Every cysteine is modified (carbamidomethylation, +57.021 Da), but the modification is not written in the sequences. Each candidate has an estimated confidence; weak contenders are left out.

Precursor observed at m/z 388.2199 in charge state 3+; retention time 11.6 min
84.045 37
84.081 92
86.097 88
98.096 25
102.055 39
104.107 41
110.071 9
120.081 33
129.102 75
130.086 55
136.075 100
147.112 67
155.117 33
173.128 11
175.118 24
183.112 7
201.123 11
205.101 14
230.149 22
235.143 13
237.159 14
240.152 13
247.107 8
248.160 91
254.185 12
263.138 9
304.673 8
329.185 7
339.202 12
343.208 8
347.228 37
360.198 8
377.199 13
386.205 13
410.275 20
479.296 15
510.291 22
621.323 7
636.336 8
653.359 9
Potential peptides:
#1 (+26.02)-VKVGNEYVTK - 85%
Monoisotopic mass: 1161.6394 Da
Backbone bonds with an ion: 6 of 9
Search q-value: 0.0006
Precursor neutral mass: 1161.638 Da
Stretches of unproven order: V1-K2, V3-G4, N5-E6
Peak identities: 84.045 -> imm. E-H2O | 84.081 -> imm. K-NH3 | 98.096 -> a(1) | 102.055 -> imm. E | 129.102 -> y(1)-H2O | 130.086 -> y(1)-NH3 | 136.075 -> imm. Y | 147.112 -> y(1) | 173.128 -> internal VT-CO | 183.112 -> internal VT-H2O | 201.123 -> internal VT | 230.149 -> y(2)-H2O | 235.143 -> internal YV-CO | 237.159 -> b(2)-NH3 | 248.160 -> y(2) | 254.185 -> b(2) | 263.138 -> internal YV | 347.228 -> y(3) | 410.275 -> b(4) | 510.291 -> y(4) | 621.323 -> y(5)-H2O | 636.336 -> b(6)-NH3 | 653.359 -> b(6)

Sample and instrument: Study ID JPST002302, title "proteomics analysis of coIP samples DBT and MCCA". Source organism: Mus musculus. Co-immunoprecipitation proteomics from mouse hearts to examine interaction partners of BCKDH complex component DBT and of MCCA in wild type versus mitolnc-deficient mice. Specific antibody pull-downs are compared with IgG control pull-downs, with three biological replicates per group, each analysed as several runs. Sample details: genotype: wild type; treatment: anti-MCCA antibody pull-down. Enzyme used for proteolysis: trypsin. Acquisition: HCD on Q Exactive.